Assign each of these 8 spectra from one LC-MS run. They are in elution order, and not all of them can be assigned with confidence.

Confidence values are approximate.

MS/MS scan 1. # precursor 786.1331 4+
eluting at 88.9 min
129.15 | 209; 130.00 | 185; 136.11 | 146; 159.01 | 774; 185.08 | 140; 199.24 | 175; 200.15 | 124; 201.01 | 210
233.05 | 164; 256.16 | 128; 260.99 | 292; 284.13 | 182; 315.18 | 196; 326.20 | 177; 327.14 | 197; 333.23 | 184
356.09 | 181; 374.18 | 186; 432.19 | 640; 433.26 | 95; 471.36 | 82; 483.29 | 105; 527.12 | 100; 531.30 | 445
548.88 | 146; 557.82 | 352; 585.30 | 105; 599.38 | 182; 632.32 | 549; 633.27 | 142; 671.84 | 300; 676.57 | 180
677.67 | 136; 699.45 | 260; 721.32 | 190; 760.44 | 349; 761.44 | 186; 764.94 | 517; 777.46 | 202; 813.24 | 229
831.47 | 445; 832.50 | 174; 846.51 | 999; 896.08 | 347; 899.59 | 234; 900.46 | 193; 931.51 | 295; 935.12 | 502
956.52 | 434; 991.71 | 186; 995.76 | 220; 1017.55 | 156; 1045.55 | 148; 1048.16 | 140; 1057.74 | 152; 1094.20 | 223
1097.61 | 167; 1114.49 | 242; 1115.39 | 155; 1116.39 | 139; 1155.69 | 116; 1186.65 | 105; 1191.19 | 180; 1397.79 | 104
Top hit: GTWQSGFFDHGSFKEIMAPWAQTVVTGR selected as M+1, 90%
Peak labels:
129.15 | 209 [?]; 130.00 | 185 [?]; 136.11 | 146 [?]; 159.01 | 774 [?]; 185.08 | 140 [?]; 199.24 | 175 [?]; 200.15 | 124 [?]; 201.01 | 210 [?]
233.05 | 164 [?]; 256.16 | 128 [?]; 260.99 | 292 [?]; 284.13 | 182 [?]; 315.18 | 196 [y3-18]; 326.20 | 177 [?]; 327.14 | 197 [b3-18]; 333.23 | 184 [y3]
356.09 | 181 [?]; 374.18 | 186 [?]; 432.19 | 640 [y4]; 433.26 | 95 [y4 13C]; 471.36 | 82 [?]; 483.29 | 105 [?]; 527.12 | 100 [?]; 531.30 | 445 [y5]
548.88 | 146 [?]; 557.82 | 352 [y10^2]; 585.30 | 105 [?]; 599.38 | 182 [?]; 632.32 | 549 [y6]; 633.27 | 142 [y6 13C]; 671.84 | 300 [?]; 676.57 | 180 [b18^3]
677.67 | 136 [?]; 699.45 | 260 [?]; 721.32 | 190 [?]; 760.44 | 349 [y7]; 761.44 | 186 [y7 13C]; 764.94 | 517 [?]; 777.46 | 202 [?]; 813.24 | 229 [?]
831.47 | 445 [y8]; 832.50 | 174 [y8 13C]; 846.51 | 999 [?]; 896.08 | 347 [?]; 899.59 | 234 [?]; 900.46 | 193 [?]; 931.51 | 295 [?]; 935.12 | 502 [?]
956.52 | 434 [?]; 991.71 | 186 [?]; 995.76 | 220 [?]; 1017.55 | 156 [y9]; 1045.55 | 148 [?]; 1048.16 | 140 [?]; 1057.74 | 152 [?]; 1094.20 | 223 [?]
1097.61 | 167 [?]; 1114.49 | 242 [y10]; 1115.39 | 155 [y10 13C]; 1116.39 | 139 [?]; 1155.69 | 116 [b20^2]; 1186.65 | 105 [?]; 1191.19 | 180 [b21^2]; 1397.79 | 104 [?]

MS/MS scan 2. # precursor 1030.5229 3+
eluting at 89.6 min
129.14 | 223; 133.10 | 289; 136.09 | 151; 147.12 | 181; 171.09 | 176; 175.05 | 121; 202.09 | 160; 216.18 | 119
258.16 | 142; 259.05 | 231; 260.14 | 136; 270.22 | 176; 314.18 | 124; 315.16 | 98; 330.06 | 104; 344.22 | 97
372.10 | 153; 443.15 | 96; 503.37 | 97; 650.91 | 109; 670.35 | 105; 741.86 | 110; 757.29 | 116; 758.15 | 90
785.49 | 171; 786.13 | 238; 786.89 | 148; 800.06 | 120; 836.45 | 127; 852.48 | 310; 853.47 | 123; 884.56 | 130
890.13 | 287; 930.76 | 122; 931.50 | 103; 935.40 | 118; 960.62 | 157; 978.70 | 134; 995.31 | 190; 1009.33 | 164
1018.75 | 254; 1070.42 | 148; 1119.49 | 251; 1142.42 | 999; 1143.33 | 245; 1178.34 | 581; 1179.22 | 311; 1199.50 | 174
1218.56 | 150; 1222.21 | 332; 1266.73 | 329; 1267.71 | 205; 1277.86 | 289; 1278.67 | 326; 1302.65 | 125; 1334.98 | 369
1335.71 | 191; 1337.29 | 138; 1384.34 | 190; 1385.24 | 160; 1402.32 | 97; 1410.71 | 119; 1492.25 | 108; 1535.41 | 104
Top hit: VAVFTQ(deam)GANAEAAKAAGAELVGMEDLADQIK, 60%; or VAVFTQGAN(deam)AEAAKAAGAELVGMEDLADQIK, 15%; or VAVFTQGANAEAAKAAGAELVGMEDLADQIK selected as M+1, 5%
Peak labels (top candidate):
129.14 | 223 [y1-18]; 133.10 | 289 [?]; 136.09 | 151 [?]; 147.12 | 181 [y1]; 171.09 | 176 [b2]; 175.05 | 121 [?]; 202.09 | 160 [?]; 216.18 | 119 [?]
258.16 | 142 [?]; 259.05 | 231 [?]; 260.14 | 136 [?]; 270.22 | 176 [b3]; 314.18 | 124 [?]; 315.16 | 98 [?]; 330.06 | 104 [?]; 344.22 | 97 [y6^2]
372.10 | 153 [?]; 443.15 | 96 [?]; 503.37 | 97 [y4]; 650.91 | 109 [?]; 670.35 | 105 [y6-17]; 741.86 | 110 [?]; 757.29 | 116 [b8-18]; 758.15 | 90 [?]
785.49 | 171 [y7-17]; 786.13 | 238 [?]; 786.89 | 148 [?]; 800.06 | 120 [?]; 836.45 | 127 [?]; 852.48 | 310 [?]; 853.47 | 123 [?]; 884.56 | 130 [?]
890.13 | 287 [?]; 930.76 | 122 [?]; 931.50 | 103 [y8]; 935.40 | 118 [?]; 960.62 | 157 [b10]; 978.70 | 134 [?]; 995.31 | 190 [?]; 1009.33 | 164 [?]
1018.75 | 254 [?]; 1070.42 | 148 [?]; 1119.49 | 251 [y10]; 1142.42 | 999 [b12-18]; 1143.33 | 245 [b12-18 13C]; 1178.34 | 581 [?]; 1179.22 | 311 [?]; 1199.50 | 174 [?]
1218.56 | 150 [y11]; 1222.21 | 332 [y25^2]; 1266.73 | 329 [?]; 1267.71 | 205 [?]; 1277.86 | 289 [y26-18^2]; 1278.67 | 326 [?]; 1302.65 | 125 [?]; 1334.98 | 369 [?]
1335.71 | 191 [?]; 1337.29 | 138 [y27^2]; 1384.34 | 190 [?]; 1385.24 | 160 [?]; 1402.32 | 97 [?]; 1410.71 | 119 [y28^2]; 1492.25 | 108 [?]; 1535.41 | 104 [?]

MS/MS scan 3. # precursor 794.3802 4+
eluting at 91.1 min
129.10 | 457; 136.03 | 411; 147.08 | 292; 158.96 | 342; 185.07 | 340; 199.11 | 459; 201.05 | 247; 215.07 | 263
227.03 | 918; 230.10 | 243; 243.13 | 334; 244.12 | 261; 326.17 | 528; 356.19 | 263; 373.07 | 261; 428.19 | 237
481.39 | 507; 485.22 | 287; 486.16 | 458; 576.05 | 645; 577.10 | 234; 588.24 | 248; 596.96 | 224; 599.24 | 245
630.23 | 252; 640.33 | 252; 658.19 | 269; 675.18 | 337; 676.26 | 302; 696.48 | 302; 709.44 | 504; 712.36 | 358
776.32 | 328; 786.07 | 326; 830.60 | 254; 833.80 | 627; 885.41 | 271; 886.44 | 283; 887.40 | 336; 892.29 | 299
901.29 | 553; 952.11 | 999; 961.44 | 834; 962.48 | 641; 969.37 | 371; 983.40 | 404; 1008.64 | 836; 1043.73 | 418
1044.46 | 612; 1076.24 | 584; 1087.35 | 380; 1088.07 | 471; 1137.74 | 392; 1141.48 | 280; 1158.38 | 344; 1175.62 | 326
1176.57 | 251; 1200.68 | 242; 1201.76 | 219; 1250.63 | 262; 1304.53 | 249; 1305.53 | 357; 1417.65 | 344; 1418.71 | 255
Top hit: LFDKLLEYMPLPPEEAENGENAGNEEPK selected as M+1, 85%
Peak labels:
129.10 | 457 [y1-18]; 136.03 | 411 [imm Y]; 147.08 | 292 [y1]; 158.96 | 342 [?]; 185.07 | 340 [?]; 199.11 | 459 [?]; 201.05 | 247 [?]; 215.07 | 263 [?]
227.03 | 918 [?]; 230.10 | 243 [?]; 243.13 | 334 [?]; 244.12 | 261 [?]; 326.17 | 528 [?]; 356.19 | 263 [y3-17]; 373.07 | 261 [y3]; 428.19 | 237 [?]
481.39 | 507 [?]; 485.22 | 287 [y4-17]; 486.16 | 458 [?]; 576.05 | 645 [?]; 577.10 | 234 [?]; 588.24 | 248 [?]; 596.96 | 224 [?]; 599.24 | 245 [y5-17 or b5-18]
630.23 | 252 [?]; 640.33 | 252 [?]; 658.19 | 269 [?]; 675.18 | 337 [?]; 676.26 | 302 [?]; 696.48 | 302 [?]; 709.44 | 504 [?]; 712.36 | 358 [?]
776.32 | 328 [?]; 786.07 | 326 [?]; 830.60 | 254 [?]; 833.80 | 627 [?]; 885.41 | 271 [?]; 886.44 | 283 [?]; 887.40 | 336 [?]; 892.29 | 299 [?]
901.29 | 553 [?]; 952.11 | 999 [?]; 961.44 | 834 [?]; 962.48 | 641 [?]; 969.37 | 371 [?]; 983.40 | 404 [?]; 1008.64 | 836 [b17^2]; 1043.73 | 418 [?]
1044.46 | 612 [y10]; 1076.24 | 584 [y20^2]; 1087.35 | 380 [?]; 1088.07 | 471 [?]; 1137.74 | 392 [?]; 1141.48 | 280 [y11-17]; 1158.38 | 344 [y11 or y21^2]; 1175.62 | 326 [?]
1176.57 | 251 [?]; 1200.68 | 242 [?]; 1201.76 | 219 [?]; 1250.63 | 262 [b10]; 1304.53 | 249 [?]; 1305.53 | 357 [?]; 1417.65 | 344 [?]; 1418.71 | 255 [?]

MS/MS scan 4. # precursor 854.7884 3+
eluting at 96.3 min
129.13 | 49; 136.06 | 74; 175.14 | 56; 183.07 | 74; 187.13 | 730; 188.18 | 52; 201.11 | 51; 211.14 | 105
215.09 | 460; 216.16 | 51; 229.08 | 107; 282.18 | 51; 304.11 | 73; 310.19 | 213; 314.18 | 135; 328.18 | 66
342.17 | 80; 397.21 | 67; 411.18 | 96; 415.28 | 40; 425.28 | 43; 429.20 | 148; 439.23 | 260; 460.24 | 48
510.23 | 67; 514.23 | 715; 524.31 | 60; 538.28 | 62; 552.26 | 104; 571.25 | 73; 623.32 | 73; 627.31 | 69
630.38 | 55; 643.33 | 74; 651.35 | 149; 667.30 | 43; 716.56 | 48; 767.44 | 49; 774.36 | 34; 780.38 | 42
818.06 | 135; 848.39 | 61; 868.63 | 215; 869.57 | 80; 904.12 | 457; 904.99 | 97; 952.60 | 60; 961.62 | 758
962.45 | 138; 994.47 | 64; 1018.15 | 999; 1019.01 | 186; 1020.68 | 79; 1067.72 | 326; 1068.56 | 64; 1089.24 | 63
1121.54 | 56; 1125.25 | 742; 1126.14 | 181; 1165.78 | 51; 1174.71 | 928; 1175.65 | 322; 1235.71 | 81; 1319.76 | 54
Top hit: no peptide assigned

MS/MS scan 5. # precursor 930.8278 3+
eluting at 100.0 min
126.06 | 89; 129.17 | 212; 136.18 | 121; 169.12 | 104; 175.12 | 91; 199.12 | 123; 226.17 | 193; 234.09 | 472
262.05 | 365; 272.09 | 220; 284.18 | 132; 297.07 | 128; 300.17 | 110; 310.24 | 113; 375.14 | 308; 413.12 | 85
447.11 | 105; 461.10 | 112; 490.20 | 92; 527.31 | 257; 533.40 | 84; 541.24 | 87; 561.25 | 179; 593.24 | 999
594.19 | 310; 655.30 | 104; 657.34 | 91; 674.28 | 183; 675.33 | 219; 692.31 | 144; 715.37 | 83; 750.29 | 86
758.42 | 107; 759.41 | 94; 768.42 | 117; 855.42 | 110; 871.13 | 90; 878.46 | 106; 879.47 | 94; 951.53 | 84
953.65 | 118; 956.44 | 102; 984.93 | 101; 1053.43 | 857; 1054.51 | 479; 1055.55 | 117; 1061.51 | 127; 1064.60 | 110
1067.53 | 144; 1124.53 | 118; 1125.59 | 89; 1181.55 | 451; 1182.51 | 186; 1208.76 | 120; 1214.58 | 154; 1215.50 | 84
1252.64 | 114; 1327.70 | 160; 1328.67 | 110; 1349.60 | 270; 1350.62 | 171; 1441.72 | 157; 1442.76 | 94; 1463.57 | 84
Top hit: NFIDAIIKEK(ac)INPAGAPTYVPGEYK, 70%; or NFIDAIIK(ac)EKINPAGAPTYVPGEYK, 20%
Positional isomers that this scan does not fully resolve.
Peak labels (top candidate):
126.06 | 89 [?]; 129.17 | 212 [?]; 136.18 | 121 [?]; 169.12 | 104 [?]; 175.12 | 91 [?]; 199.12 | 123 [?]; 226.17 | 193 [?]; 234.09 | 472 [a2]
262.05 | 365 [b2]; 272.09 | 220 [?]; 284.18 | 132 [?]; 297.07 | 128 [y5^2]; 300.17 | 110 [?]; 310.24 | 113 [y2]; 375.14 | 308 [b3]; 413.12 | 85 [?]
447.11 | 105 [?]; 461.10 | 112 [?]; 490.20 | 92 [b4]; 527.31 | 257 [y9^2]; 533.40 | 84 [?]; 541.24 | 87 [?]; 561.25 | 179 [b5]; 593.24 | 999 [y5]
594.19 | 310 [y5 13C]; 655.30 | 104 [?]; 657.34 | 91 [b6-17]; 674.28 | 183 [b6]; 675.33 | 219 [y13^2 or y6-17]; 692.31 | 144 [y6]; 715.37 | 83 [?]; 750.29 | 86 [?]
758.42 | 107 [?]; 759.41 | 94 [?]; 768.42 | 117 [?]; 855.42 | 110 [y7]; 871.13 | 90 [?]; 878.46 | 106 [?]; 879.47 | 94 [?]; 951.53 | 84 [?]
953.65 | 118 [?]; 956.44 | 102 [y8]; 984.93 | 101 [?]; 1053.43 | 857 [y9]; 1054.51 | 479 [y9 13C]; 1055.55 | 117 [?]; 1061.51 | 127 [?]; 1064.60 | 110 [?]
1067.53 | 144 [?]; 1124.53 | 118 [y10]; 1125.59 | 89 [y10 13C]; 1181.55 | 451 [y11]; 1182.51 | 186 [y11 13C]; 1208.76 | 120 [y22^2]; 1214.58 | 154 [b10]; 1215.50 | 84 [b10 13C]
1252.64 | 114 [y12]; 1327.70 | 160 [b11]; 1328.67 | 110 [b11 13C]; 1349.60 | 270 [y13]; 1350.62 | 171 [y13 13C]; 1441.72 | 157 [b12]; 1442.76 | 94 [b12 13C]; 1463.57 | 84 [y14]

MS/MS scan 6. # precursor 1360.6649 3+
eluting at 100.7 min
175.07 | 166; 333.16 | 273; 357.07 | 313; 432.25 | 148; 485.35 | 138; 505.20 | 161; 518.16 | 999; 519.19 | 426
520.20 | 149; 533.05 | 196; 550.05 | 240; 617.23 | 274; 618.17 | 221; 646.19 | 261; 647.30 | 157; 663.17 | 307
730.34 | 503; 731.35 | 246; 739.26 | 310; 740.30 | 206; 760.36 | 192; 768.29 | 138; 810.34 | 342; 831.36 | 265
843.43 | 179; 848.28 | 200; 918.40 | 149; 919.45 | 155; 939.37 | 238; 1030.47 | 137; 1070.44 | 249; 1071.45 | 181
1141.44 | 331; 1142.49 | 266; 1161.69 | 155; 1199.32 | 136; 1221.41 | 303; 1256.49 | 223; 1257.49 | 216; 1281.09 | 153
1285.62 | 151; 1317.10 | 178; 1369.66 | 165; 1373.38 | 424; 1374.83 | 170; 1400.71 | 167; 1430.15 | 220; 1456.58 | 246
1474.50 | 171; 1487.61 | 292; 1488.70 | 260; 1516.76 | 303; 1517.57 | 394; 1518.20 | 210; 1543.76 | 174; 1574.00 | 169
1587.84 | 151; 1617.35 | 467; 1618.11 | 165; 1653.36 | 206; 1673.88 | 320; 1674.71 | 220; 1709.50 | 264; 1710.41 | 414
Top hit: SSFNNINASISSINAYK(ac)QAVVSAQSSLDAMEAGYSVGTR, 35%
Peak labels:
175.07 | 166 [y1]; 333.16 | 273 [y3]; 357.07 | 313 [?]; 432.25 | 148 [y4]; 485.35 | 138 [?]; 505.20 | 161 [?]; 518.16 | 999 [?]; 519.19 | 426 [y5]
520.20 | 149 [y5 13C]; 533.05 | 196 [b5-17]; 550.05 | 240 [b5]; 617.23 | 274 [?]; 618.17 | 221 [?]; 646.19 | 261 [b6-17]; 647.30 | 157 [?]; 663.17 | 307 [b6]
730.34 | 503 [?]; 731.35 | 246 [?]; 739.26 | 310 [y7]; 740.30 | 206 [?]; 760.36 | 192 [?]; 768.29 | 138 [?]; 810.34 | 342 [y8]; 831.36 | 265 [b8-17]
843.43 | 179 [?]; 848.28 | 200 [b8]; 918.40 | 149 [b9-17 or b17-18^2]; 919.45 | 155 [?]; 939.37 | 238 [y9]; 1030.47 | 137 [b10-18]; 1070.44 | 249 [y10]; 1071.45 | 181 [y10 13C]
1141.44 | 331 [y11]; 1142.49 | 266 [y11 13C]; 1161.69 | 155 [?]; 1199.32 | 136 [y23^2]; 1221.41 | 303 [?]; 1256.49 | 223 [y12]; 1257.49 | 216 [y12 13C]; 1281.09 | 153 [y24^2]
1285.62 | 151 [?]; 1317.10 | 178 [?]; 1369.66 | 165 [y13]; 1373.38 | 424 [y26^2]; 1374.83 | 170 [?]; 1400.71 | 167 [?]; 1430.15 | 220 [y27^2]; 1456.58 | 246 [y14]
1474.50 | 171 [?]; 1487.61 | 292 [?]; 1488.70 | 260 [?]; 1516.76 | 303 [y29^2]; 1517.57 | 394 [?]; 1518.20 | 210 [?]; 1543.76 | 174 [y15]; 1574.00 | 169 [?]
1587.84 | 151 [?]; 1617.35 | 467 [?]; 1618.11 | 165 [?]; 1653.36 | 206 [?]; 1673.88 | 320 [?]; 1674.71 | 220 [?]; 1709.50 | 264 [y33^2]; 1710.41 | 414 [?]

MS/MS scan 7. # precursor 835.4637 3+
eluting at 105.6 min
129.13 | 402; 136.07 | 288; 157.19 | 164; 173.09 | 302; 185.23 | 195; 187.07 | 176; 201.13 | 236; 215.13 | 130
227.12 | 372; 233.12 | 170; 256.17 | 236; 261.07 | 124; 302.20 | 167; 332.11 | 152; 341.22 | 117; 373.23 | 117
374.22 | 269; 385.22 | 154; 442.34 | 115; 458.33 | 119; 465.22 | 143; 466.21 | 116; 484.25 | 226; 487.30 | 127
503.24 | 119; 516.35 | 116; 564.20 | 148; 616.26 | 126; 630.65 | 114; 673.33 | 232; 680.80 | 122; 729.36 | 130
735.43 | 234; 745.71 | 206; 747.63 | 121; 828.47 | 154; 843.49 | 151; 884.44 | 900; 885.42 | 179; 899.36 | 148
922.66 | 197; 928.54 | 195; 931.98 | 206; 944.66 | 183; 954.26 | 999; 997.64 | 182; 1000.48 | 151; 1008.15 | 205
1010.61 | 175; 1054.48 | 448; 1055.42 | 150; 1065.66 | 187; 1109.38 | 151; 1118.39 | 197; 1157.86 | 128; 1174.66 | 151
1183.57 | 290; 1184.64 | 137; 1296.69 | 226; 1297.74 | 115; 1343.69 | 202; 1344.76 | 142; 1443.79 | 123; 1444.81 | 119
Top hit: VGVLDIPGFYVGLTDDVKVQLQ(deam)K, 50%; or VGVLDIPGFYVGLTDDVKVQ(deam)LQK, 25%
Positional isomers that this scan does not fully resolve.
Peak labels (top candidate):
129.13 | 402 [a2 or y1-18]; 136.07 | 288 [imm Y]; 157.19 | 164 [b2]; 173.09 | 302 [?]; 185.23 | 195 [?]; 187.07 | 176 [?]; 201.13 | 236 [?]; 215.13 | 130 [?]
227.12 | 372 [?]; 233.12 | 170 [?]; 256.17 | 236 [b3]; 261.07 | 124 [?]; 302.20 | 167 [?]; 332.11 | 152 [?]; 341.22 | 117 [a4]; 373.23 | 117 [?]
374.22 | 269 [?]; 385.22 | 154 [?]; 442.34 | 115 [?]; 458.33 | 119 [?]; 465.22 | 143 [?]; 466.21 | 116 [?]; 484.25 | 226 [b5]; 487.30 | 127 [?]
503.24 | 119 [?]; 516.35 | 116 [?]; 564.20 | 148 [?]; 616.26 | 126 [y5]; 630.65 | 114 [?]; 673.33 | 232 [y12^2]; 680.80 | 122 [?]; 729.36 | 130 [?]
735.43 | 234 [?]; 745.71 | 206 [?]; 747.63 | 121 [?]; 828.47 | 154 [?]; 843.49 | 151 [y7]; 884.44 | 900 [?]; 885.42 | 179 [?]; 899.36 | 148 [?]
922.66 | 197 [?]; 928.54 | 195 [?]; 931.98 | 206 [?]; 944.66 | 183 [?]; 954.26 | 999 [y17^2]; 997.64 | 182 [?]; 1000.48 | 151 [?]; 1008.15 | 205 [?]
1010.61 | 175 [?]; 1054.48 | 448 [?]; 1055.42 | 150 [?]; 1065.66 | 187 [?]; 1109.38 | 151 [?]; 1118.39 | 197 [?]; 1157.86 | 128 [?]; 1174.66 | 151 [y10 or y21^2]
1183.57 | 290 [?]; 1184.64 | 137 [?]; 1296.69 | 226 [?]; 1297.74 | 115 [?]; 1343.69 | 202 [?]; 1344.76 | 142 [?]; 1443.79 | 123 [y13]; 1444.81 | 119 [y13 13C]

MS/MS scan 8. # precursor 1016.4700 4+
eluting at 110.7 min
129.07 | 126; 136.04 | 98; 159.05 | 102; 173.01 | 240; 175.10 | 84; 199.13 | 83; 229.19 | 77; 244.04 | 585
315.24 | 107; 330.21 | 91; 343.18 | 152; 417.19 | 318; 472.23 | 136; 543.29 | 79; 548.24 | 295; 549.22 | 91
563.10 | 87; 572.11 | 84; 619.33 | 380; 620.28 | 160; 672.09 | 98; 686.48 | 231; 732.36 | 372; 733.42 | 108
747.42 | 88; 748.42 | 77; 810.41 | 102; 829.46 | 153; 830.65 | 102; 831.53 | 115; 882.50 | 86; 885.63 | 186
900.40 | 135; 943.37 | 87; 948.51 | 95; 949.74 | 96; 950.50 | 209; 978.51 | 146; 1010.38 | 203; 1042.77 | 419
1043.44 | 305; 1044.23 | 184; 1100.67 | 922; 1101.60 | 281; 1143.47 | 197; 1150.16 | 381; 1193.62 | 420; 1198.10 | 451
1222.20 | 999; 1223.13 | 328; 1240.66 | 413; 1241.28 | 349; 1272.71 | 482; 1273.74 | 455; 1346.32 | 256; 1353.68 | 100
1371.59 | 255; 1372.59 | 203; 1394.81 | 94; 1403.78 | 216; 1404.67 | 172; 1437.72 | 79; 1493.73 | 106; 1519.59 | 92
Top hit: DGAVEAEDRVTIDFTGSVDGEEFEGGKASDFVLAMGQGR selected as M+1, 80%
Peak labels:
129.07 | 126 [?]; 136.04 | 98 [?]; 159.05 | 102 [?]; 173.01 | 240 [b2]; 175.10 | 84 [y1]; 199.13 | 83 [?]; 229.19 | 77 [?]; 244.04 | 585 [b3]
315.24 | 107 [?]; 330.21 | 91 [?]; 343.18 | 152 [b4]; 417.19 | 318 [y4]; 472.23 | 136 [b5 or b9^2]; 543.29 | 79 [b6]; 548.24 | 295 [y5]; 549.22 | 91 [y5 13C]
563.10 | 87 [?]; 572.11 | 84 [?]; 619.33 | 380 [y6]; 620.28 | 160 [y6 13C]; 672.09 | 98 [?]; 686.48 | 231 [b13^2]; 732.36 | 372 [y7]; 733.42 | 108 [y7 13C]
747.42 | 88 [y15^2]; 748.42 | 77 [?]; 810.41 | 102 [b15^2]; 829.46 | 153 [?]; 830.65 | 102 [?]; 831.53 | 115 [y8]; 882.50 | 86 [b17^2]; 885.63 | 186 [y17^2]
900.40 | 135 [?]; 943.37 | 87 [b9]; 948.51 | 95 [?]; 949.74 | 96 [?]; 950.50 | 209 [?]; 978.51 | 146 [y9]; 1010.38 | 203 [?]; 1042.77 | 419 [y20^2]
1043.44 | 305 [?]; 1044.23 | 184 [?]; 1100.67 | 922 [y21^2]; 1101.60 | 281 [?]; 1143.47 | 197 [b11]; 1150.16 | 381 [y22^2]; 1193.62 | 420 [y23^2]; 1198.10 | 451 [?]
1222.20 | 999 [y24^2]; 1223.13 | 328 [?]; 1240.66 | 413 [y35^3]; 1241.28 | 349 [?]; 1272.71 | 482 [y25^2]; 1273.74 | 455 [?]; 1346.32 | 256 [y26^2]; 1353.68 | 100 [b13-18]
1371.59 | 255 [b13]; 1372.59 | 203 [b13 13C]; 1394.81 | 94 [y27-18^2]; 1403.78 | 216 [y27^2]; 1404.67 | 172 [?]; 1437.72 | 79 [?]; 1493.73 | 106 [y15]; 1519.59 | 92 [?]

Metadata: Digestion was done with trypsin. Measured on Orbitrap Fusion (HCD). Fragment tolerance: 0.5 m/z.